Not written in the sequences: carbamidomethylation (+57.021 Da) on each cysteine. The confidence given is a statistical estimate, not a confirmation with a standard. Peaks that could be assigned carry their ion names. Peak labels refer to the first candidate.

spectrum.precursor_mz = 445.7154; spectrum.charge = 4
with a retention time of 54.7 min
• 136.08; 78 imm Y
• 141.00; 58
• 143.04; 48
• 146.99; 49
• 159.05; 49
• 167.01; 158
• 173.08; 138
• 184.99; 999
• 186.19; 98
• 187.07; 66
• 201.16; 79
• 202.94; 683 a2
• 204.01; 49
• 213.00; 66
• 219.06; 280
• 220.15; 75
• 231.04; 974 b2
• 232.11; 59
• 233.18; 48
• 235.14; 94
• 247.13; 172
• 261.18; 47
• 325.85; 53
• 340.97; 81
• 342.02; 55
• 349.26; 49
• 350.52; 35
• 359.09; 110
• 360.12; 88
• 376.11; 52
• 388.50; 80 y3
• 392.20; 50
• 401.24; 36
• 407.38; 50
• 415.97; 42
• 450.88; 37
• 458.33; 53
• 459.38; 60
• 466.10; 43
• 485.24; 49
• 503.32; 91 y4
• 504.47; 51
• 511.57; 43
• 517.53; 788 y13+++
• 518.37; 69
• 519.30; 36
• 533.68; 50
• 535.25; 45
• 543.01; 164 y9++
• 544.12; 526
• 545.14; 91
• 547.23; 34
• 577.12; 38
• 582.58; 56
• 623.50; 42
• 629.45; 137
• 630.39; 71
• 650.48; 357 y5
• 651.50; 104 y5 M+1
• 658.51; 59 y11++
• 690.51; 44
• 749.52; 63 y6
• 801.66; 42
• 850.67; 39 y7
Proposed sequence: DDPHACYATVFDKLK
How sure: 99%
Other candidates: -
PTMs: only the fixed ones | Elemental formula: C79H118N20O25S | Calculated monoisotopic mass: 1778.8298 Da | Error: +1.5 ppm | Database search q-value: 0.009 | Source protein: Albumin (ALB, A0AC11AW34) | Position in protein: 387-401 | Residues the ladder does not order: P3-H4, A5-C6, Y7-A8, K13-K15

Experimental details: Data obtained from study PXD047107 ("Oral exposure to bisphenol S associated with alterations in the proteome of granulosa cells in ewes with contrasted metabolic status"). Organism: Ovis aries. Protease used: trypsin. Spectra were acquired on LTQ Orbitrap Velos. Expect fragment mass errors of up to 0.5 m/z.